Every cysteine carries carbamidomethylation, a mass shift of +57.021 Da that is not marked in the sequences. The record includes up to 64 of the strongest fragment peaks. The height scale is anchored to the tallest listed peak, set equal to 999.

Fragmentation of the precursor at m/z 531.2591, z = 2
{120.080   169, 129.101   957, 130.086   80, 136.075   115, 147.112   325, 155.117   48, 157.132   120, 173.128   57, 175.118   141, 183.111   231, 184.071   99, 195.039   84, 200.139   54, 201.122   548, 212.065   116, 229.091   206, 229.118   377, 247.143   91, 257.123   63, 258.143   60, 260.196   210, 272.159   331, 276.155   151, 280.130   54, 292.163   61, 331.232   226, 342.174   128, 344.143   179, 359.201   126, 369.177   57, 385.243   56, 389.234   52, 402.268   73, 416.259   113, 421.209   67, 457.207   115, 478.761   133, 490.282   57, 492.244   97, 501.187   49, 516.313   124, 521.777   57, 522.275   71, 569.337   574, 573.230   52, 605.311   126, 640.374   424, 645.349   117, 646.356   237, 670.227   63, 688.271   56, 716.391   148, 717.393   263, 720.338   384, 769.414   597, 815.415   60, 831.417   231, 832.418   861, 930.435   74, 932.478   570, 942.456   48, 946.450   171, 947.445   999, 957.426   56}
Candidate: NNIDDTIEK
How sure: high
PTMs: none
Calculated monoisotopic mass: 1060.5037 Da
Intensity explained: 31%
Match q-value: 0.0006
Protein: Importin subunit alpha-1 (ima-1, Q22560)
Location: 503-511
Neutral mass: 1060.504 Da
Peak identities: 147.11 y(1), 276.16 y(2), 389.23 y(3), 490.28 y(4), 605.31 y(5), 720.34 y(6), 947.45 y(8), 229.09 b(2), 342.17 b(3), 457.21 b(4), 129.10 y(1)-H2O, 130.09 y(1)-NH3, 258.14 y(2)-H2O, 815.42 y(7)-H2O, 930.44 y(8)-NH3, 212.07 b(2)-NH3

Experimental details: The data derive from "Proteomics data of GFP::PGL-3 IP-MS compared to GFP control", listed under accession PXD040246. The sample derives from Caenorhabditis elegans. The sample: material: embryos; treatment: heat stress (26 °C); extract: GFP-Trap immunoprecipitation. Proteolytic enzyme: trypsin. Spectra from Orbitrap Exploris 480, fragmentation method HCD.